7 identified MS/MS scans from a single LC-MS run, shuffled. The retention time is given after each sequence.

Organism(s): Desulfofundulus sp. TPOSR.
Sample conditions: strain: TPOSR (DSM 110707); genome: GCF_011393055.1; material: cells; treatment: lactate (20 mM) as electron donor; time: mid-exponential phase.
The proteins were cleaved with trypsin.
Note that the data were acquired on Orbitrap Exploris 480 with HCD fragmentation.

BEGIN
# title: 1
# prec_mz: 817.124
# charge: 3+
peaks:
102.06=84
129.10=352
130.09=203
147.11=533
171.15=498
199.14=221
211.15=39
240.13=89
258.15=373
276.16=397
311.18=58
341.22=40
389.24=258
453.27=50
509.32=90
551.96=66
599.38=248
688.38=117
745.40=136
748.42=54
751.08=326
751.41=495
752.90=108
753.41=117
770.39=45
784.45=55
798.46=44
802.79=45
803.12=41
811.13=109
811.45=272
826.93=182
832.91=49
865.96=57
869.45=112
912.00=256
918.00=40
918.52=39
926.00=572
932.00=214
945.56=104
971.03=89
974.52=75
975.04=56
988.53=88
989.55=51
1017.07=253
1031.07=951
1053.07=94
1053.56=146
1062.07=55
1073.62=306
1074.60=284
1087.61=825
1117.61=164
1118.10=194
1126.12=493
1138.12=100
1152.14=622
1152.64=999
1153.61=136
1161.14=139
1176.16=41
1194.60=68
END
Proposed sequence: VVPGRPIPEEYTRENLPLLEK
Confidence: near certain
Peak annotations:
1152.64	b20(2+) iso1
1031.07	b18(2+)
1087.61	b19(2+)
1152.14	b20(2+)
926.00	b16(2+)
147.11	y1
171.15	a2
751.41	y19(3+) iso1
1126.12	y19(2+)
276.16	y2
258.15	y2-H2O
129.10	y1-H2O
751.08	y19(3+)
1074.60	b10
811.45	precursor-NH3(3+)
389.24	y3
599.38	y5
199.14	b2
130.09	y1-NH3
1117.61	y19-NH3(2+)
753.41	y12(2+) iso1
688.38	y11(2+)
869.45	b15(2+)
811.13	precursor-H2O(3+)
752.90	y12(2+)
945.56	b9
509.32	b5
971.03	y16(2+)
102.06	imm. E
974.52	b17(2+)
311.18	internal PGR
865.96	y14(2+)
453.27	internal PLLE
211.15	internal PI
Eluted at 27.8 min

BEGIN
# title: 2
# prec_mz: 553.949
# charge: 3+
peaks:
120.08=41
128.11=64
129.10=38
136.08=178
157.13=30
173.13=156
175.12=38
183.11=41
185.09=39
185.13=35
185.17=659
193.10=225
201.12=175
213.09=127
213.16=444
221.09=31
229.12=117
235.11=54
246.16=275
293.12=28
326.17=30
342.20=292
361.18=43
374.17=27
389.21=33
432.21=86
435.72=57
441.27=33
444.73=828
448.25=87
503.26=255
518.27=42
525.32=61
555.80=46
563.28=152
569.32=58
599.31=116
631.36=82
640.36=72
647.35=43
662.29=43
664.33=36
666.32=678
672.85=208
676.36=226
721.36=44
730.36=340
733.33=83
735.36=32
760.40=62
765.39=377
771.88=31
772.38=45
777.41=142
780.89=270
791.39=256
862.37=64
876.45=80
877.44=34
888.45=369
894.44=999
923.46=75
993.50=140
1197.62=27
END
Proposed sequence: VTDFSSFVHAHREK
Confidence: near certain
Peak annotations:
730.36	y12(2+)
780.89	y13(2+)
672.85	y11(2+)
201.12	b2
173.13	a2
777.41	y6
599.31	y10(2+)
640.36	y5
569.32	y4
555.80	y9(2+)
772.38	y13-NH3(2+)
721.36	y12-H2O(2+)
120.08	imm. F
183.11	b2-H2O
129.10	y1-H2O
664.33	y11-NH3(2+)
389.21	y6(2+)
771.88	y13-H2O(2+)
1197.62	y10
Eluted at 19.1 min

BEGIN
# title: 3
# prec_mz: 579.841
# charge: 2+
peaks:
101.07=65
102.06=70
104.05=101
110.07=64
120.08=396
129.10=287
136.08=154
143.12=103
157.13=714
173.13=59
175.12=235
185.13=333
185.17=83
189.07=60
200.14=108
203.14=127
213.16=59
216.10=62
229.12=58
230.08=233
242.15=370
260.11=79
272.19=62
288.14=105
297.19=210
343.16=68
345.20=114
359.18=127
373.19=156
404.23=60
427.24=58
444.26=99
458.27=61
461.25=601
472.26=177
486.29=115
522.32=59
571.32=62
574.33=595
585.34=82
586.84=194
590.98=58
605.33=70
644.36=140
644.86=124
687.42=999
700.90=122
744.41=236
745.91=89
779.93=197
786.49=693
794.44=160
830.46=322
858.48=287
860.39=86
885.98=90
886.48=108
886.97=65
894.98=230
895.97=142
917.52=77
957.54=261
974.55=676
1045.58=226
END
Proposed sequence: LAGMVLIGTGAR
Confidence: near certain
Peak annotations:
687.42	y7
157.13	a2
786.49	y8
974.55	y10
461.25	y5
574.33	y6
242.15	b3
185.13	b2
175.12	y1
1045.58	y11
472.26	b5
373.19	b4
359.18	internal AGMV
345.20	a4
288.14	internal GMV
104.05	imm. M
444.26	a5
185.17	internal VL-CO
585.34	b6
260.11	internal AGM
917.52	y9
216.10	internal GTG
404.23	y4
189.07	internal GM
213.16	internal VL
Eluted at 29.0 min

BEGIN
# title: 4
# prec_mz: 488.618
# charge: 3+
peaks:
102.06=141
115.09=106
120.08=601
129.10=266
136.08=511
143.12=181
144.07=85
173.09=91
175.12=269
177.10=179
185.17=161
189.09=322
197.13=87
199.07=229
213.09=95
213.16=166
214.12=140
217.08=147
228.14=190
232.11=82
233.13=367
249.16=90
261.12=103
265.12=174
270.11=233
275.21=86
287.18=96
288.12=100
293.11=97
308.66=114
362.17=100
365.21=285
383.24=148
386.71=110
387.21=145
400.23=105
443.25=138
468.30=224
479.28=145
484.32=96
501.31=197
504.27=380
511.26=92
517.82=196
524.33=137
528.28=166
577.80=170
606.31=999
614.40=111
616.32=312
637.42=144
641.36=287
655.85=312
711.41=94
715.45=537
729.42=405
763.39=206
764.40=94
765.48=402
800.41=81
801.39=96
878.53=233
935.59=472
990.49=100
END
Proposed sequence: DTAAAVGLGALHVLR
Confidence: near certain
Peak annotations:
935.59	y9
765.48	y7
189.09	a2
175.12	y1
270.11	b3-H2O
199.07	b2-H2O
468.30	y9(2+)
517.82	y10(2+)
228.14	internal AVG
383.24	y7(2+)
217.08	b2
637.42	y5
214.12	internal AAA
524.33	y4
288.12	b3
511.26	b6-H2O
Eluted at 31.8 min

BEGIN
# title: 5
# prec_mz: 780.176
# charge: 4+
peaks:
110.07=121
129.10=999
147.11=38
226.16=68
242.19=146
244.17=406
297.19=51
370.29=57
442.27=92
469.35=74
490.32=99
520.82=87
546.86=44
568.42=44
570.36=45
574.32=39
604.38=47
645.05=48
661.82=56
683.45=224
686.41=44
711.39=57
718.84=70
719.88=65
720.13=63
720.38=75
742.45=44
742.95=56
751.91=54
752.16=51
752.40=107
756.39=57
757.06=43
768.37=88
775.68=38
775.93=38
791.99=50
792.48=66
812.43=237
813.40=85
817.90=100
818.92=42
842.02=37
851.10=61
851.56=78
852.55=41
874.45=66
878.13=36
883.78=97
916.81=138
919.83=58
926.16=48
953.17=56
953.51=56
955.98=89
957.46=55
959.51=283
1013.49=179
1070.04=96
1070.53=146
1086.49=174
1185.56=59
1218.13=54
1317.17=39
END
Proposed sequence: IKKVVDPAKIDYLVVNHVEMDHSGSVPK
Confidence: near certain
Peak annotations:
129.10	y1-H2O
244.17	y2
959.51	y26(3+)
812.43	y22(3+)
683.45	b6
1013.49	y18(2+)
1086.49	y10
242.19	b2
916.81	y25(3+)
110.07	imm. H
817.90	y15(2+)
490.32	b9(2+)
883.78	y24(3+)
1070.04	y19(2+)
442.27	internal KVVD
955.98	y17(2+)
768.37	y14(2+)
469.35	b4
718.84	y13(2+)
226.16	y2-H2O
874.45	y16(2+)
1185.56	y11
756.39	y20(3+)
711.39	y7
370.29	b3
742.95	b13(2+) iso1
661.82	y12(2+)
957.46	y9
751.91	y27(4+)
1218.13	y22(2+)
297.19	internal PAK
752.16	y27(4+) iso1
791.99	b14(2+)
645.05	b17(3+)
604.38	b11(2+)
546.86	b10(2+)
568.42	b5
742.45	b13(2+)
574.32	y6
775.93	precursor-NH3(4+)
147.11	y1
775.68	precursor-H2O(4+)
Eluted at 25.8 min

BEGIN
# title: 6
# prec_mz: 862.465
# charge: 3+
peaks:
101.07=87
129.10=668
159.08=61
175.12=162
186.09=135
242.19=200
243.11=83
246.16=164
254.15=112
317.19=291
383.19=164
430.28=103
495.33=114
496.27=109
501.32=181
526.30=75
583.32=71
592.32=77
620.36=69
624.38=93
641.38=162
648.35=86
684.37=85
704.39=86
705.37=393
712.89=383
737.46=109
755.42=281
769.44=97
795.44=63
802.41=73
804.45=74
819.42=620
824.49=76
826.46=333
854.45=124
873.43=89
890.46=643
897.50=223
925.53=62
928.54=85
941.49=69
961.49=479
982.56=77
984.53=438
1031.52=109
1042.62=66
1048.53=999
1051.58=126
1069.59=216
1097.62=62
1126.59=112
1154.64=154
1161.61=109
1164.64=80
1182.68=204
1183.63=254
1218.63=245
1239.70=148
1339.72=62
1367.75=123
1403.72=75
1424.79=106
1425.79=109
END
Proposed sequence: KLPGVELSTGSLGQGLSAANGM(ox)ALAAR
Confidence: near certain
Peak annotations:
1048.53	y11
890.46	y9
819.42	y8
961.49	y10
984.53	y11-CH4SO
705.37	y7
712.89	b15(2+)
826.46	y9-CH4SO
317.19	y3
755.42	y8-CH4SO
1218.63	y13
897.50	y10-CH4SO
1069.59	b11
1182.68	b12
242.19	b2
501.32	y5
246.16	y2
383.19	internal PGVE
175.12	y1
641.38	y7-CH4SO
1239.70	b13
186.09	internal GQ
1051.58	b11-H2O
1367.75	b14
495.33	b5
1126.59	b24-NH3(2+)
254.15	internal PGV
737.46	b7
1161.61	y12
1425.79	b15 iso1
1424.79	b15
430.28	y4
769.44	b16(2+)
624.38	b6
873.43	y9-NH3
101.07	imm. Q
648.35	y6
243.11	internal GQG
982.56	b10
824.49	b8
1403.72	y15
526.30	b11-H2O(2+)
804.45	b17-NH3(2+)
802.41	y17(2+)
620.36	b13(2+)
1339.72	y15-CH4SO
1097.62	y12-CH4SO
159.08	internal TG
Eluted at 30.6 min

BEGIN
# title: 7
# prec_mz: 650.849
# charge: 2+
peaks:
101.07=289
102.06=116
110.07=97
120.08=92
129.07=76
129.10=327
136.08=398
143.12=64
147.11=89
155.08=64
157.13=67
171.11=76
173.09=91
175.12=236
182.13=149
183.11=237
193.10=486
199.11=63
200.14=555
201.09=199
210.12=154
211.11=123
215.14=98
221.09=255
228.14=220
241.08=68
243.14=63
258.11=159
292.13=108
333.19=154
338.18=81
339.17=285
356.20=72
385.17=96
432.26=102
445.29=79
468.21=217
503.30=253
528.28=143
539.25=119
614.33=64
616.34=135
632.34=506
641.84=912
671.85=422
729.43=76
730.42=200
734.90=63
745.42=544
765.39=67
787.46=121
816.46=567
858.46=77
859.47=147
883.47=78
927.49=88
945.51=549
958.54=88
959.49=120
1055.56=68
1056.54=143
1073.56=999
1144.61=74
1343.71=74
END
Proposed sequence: QVQEALEAVASR
Confidence: near certain
Peak annotations:
1073.56	y10
641.84	precursor-H2O(2+)
816.46	y8
200.14	a2
945.51	y9
745.42	y7
632.34	y6
101.07	a1
339.17	b3-NH3
503.30	y5
175.12	y1
228.14	b2
468.21	b4-NH3
201.09	internal EA
258.11	internal QE
333.19	y3
210.12	b2-H2O
528.28	y10-H2O(2+)
1056.54	y10-NH3
211.11	b2-NH3
539.25	b5-NH3
102.06	imm. E
432.26	y4
215.14	internal LE-CO
173.09	internal EA-CO
927.49	y9-H2O
338.18	b3-H2O
171.11	internal AV
356.20	b3
1055.56	y10-H2O
143.12	internal AV-CO
614.33	y6-H2O
243.14	internal LE
Looks chimeric with: GYAEADPTADVEGLDAARK [z=3] - y1 147.11, b2 221.09, b3 292.13, y4 445.29, y7 730.42, y8 859.47, y11 1144.61
Eluted at 23.5 min